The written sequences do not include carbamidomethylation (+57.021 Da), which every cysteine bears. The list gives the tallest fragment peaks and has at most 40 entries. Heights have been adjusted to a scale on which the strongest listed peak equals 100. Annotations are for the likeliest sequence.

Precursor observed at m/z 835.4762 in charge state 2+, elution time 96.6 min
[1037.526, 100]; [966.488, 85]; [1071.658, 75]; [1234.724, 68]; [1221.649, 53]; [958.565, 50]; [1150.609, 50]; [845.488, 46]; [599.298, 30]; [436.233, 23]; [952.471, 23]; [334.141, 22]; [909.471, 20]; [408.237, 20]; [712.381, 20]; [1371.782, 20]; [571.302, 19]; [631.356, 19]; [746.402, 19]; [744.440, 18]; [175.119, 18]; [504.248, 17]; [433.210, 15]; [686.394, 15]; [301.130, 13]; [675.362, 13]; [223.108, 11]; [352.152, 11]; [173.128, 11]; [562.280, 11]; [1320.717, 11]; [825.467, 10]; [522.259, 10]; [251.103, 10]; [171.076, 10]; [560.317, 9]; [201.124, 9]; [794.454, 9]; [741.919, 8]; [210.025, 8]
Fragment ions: y1 at 175.119; y5 at 560.317; y6 at 631.356; y7 at 744.440; y8 at 845.488; y9 at 958.565; y10 at 1071.658; y11 at 1234.724; y12 at 1371.782; y12^2+ at 686.394; b4 at 436.233; b5 at 599.298; b6 at 712.381; b7 at 825.467; a4 at 408.237; a5 at 571.302; int. SI-CO at 173.128; int. SI at 201.124; int. HY at 301.130
Match: GLQHYLLTLASIANR
Est. probability: 0.99
Molecular formula: C75H124N22O21
Precursor error: +4.0 ppm
Bonds covered: 9 of 14
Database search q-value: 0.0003
Protein match: A disintegrin and metalloproteinase with thrombospondin motifs 5 (ADAMTS5, Q9UNA0)
Residues: 286-300
Organism: Homo sapiens
Probably co-isolated: SYTVAIAGYALAQMGR [z=2] - b2 at 251.103; b3 at 352.152; b5 at 522.259; y5 at 562.280; y6 at 675.362; y7 at 746.402; y8 at 909.471; y9 at 966.488; y10 at 1037.526; y11 at 1150.609; y12 at 1221.649; y13 at 1320.717

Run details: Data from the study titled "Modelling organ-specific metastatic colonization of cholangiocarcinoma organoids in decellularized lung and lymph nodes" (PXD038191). Biological source: Homo sapiens. Recorded for this sample: material: decellularized lung tissue. Cleavage enzyme: trypsin. The fragmentation method was HCD, and the measurements were made on Orbitrap Fusion Lumos.